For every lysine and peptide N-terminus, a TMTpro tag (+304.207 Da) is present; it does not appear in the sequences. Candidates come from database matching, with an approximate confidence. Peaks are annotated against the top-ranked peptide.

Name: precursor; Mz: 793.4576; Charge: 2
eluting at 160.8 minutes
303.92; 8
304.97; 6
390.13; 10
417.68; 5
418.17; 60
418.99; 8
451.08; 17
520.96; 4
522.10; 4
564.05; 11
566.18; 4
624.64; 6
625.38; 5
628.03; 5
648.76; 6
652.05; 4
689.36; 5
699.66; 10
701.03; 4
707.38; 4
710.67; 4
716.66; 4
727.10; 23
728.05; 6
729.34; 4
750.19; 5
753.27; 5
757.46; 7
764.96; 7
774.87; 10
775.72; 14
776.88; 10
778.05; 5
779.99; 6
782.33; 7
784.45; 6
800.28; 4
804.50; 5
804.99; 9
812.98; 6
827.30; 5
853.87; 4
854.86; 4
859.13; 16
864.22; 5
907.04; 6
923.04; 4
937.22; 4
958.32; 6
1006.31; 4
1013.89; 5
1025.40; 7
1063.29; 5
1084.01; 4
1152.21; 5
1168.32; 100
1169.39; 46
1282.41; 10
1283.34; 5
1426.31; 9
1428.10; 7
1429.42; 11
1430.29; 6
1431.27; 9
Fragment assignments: 303.92 is y2; 859.13 is y7; 958.32 is y8; 1168.32 is y10; 418.17 is b1; 628.03 is b3; 727.10 is b4; 937.22 is b6; 1282.41 is b9; 390.13 is a1; 728.05 is b4 isotope; 1169.39 is y10 isotope; 1283.34 is b9 isotope
Peptide matches:
  LPLVPLTEDER, probable, 95%
PTMs: only the fixed ones | Formula: C65[13C]7H121N15[15N]2O22 | Theoretical neutral mass: 1584.9048 Da | Explained intensity: 48% | Bonds covered: 5 of 10 | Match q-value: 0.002 | Neutral mass: 1584.901 Da

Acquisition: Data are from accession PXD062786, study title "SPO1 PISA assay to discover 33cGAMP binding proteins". Sample species: Bacillus phage SPO1. Sample details: material: phage-infected cell lysate; extract: soluble protein after heat treatment (PISA); multiplexed conditions: buffer control, 3′3′-cGAMP 200 µM, 3′3′-cGG 200 µM; heat gradient 48–58 °C. Proteins were digested with trypsin. The peptide ions were fragmented by CID; the mass spectrometer was Orbitrap Eclipse. Expect fragment mass errors of up to 0.5 m/z.